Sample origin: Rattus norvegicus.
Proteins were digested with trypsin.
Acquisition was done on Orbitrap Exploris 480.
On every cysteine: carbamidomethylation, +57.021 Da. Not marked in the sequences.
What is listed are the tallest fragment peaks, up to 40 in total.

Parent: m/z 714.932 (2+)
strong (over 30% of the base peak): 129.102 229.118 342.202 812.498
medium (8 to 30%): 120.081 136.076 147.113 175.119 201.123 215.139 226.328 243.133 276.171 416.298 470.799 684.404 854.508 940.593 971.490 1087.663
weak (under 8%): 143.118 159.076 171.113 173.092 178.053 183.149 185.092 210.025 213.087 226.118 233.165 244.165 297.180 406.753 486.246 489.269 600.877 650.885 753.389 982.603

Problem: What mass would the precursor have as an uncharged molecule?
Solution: 1427.849 Da, found by subtracting 1.00728 from the m/z and multiplying the difference by 2.

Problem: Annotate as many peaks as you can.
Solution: 812.498 -> y7, 129.102 -> y1-H2O, 229.118 -> b2, 342.202 -> b3, 276.171 -> int(FK), 940.593 -> y8, 1087.663 -> y9, 201.123 -> a2, 120.081 -> immonium F, 215.139 -> int(EL-CO), 416.298 -> y3, 243.133 -> int(EL), 147.113 -> y1, 470.799 -> y8 2+, 406.753 -> y7 2+, 600.877 -> y10 2+, 171.113 -> int(VA), 143.118 -> int(VA-CO), 489.269 -> b4

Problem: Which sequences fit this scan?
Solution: DLLFKPVAELRK (very strong)